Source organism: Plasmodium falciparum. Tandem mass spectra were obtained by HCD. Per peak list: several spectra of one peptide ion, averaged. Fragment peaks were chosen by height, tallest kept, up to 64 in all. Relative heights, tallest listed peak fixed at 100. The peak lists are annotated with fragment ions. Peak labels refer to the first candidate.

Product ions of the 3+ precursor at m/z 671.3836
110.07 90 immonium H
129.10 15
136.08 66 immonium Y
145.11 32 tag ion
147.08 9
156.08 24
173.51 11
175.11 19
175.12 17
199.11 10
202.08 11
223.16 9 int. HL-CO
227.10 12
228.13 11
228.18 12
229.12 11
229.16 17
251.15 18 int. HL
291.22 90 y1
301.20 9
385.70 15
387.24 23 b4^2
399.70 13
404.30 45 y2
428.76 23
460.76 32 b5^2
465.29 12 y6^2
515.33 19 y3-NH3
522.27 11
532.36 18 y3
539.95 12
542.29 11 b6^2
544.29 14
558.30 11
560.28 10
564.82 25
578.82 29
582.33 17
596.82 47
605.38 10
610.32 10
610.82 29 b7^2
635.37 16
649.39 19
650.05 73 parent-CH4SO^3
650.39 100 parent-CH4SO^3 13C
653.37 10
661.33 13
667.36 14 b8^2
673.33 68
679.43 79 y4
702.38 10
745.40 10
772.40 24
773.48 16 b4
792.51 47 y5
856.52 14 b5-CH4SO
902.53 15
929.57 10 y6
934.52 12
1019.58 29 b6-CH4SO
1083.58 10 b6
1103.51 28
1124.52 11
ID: [iTRAQ4plex]-K[iTRAQ4plex]LENM[Oxidation]YHLFQLK[iTRAQ4plex] - 0.99
Elemental formula: C85[13C]9H150N21[15N]3O22S | Monoisotopic mass: 2011.1290 Da | Share of listed intensity explained: 57% | Residues the ladder does not order: K1-N4